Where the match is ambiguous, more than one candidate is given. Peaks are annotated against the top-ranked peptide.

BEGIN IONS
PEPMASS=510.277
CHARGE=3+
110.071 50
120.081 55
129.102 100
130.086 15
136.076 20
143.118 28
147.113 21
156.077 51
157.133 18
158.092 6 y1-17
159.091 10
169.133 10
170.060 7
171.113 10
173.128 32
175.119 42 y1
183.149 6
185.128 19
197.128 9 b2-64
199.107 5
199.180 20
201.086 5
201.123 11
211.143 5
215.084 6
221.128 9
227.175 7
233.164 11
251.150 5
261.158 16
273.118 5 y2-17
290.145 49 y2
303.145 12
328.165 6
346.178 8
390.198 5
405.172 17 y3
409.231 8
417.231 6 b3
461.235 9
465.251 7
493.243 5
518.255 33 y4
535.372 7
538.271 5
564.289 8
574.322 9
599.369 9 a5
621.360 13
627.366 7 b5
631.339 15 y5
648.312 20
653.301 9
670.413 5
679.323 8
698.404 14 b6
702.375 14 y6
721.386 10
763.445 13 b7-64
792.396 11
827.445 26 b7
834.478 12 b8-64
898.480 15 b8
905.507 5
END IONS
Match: M[Oxidation]LRPLAEALLDDR
Posterior probability: 98%
Chemical formula: C65H113N19O21S
Explained intensity: 29%
Bond coverage: 9 of 12
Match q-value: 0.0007
Cleavage: one end was not made by the enzyme

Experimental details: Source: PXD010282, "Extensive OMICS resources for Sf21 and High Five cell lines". Organisms in this study: Spodoptera frugiperda and Trichoplusia ni. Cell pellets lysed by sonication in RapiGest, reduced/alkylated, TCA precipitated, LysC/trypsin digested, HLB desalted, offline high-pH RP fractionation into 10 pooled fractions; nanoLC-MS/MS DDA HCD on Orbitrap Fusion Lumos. The sample: strain: Sf21; material: cells; extract: tryptic peptides, high pH reversed-phase prefractionated; method: MaxQuant Andromeda peak list, HCD FTMS. The sample was digested using trypsin. The peak lists were processed by MaxQuant, which moves fragments of known charge to their 1+ m/z.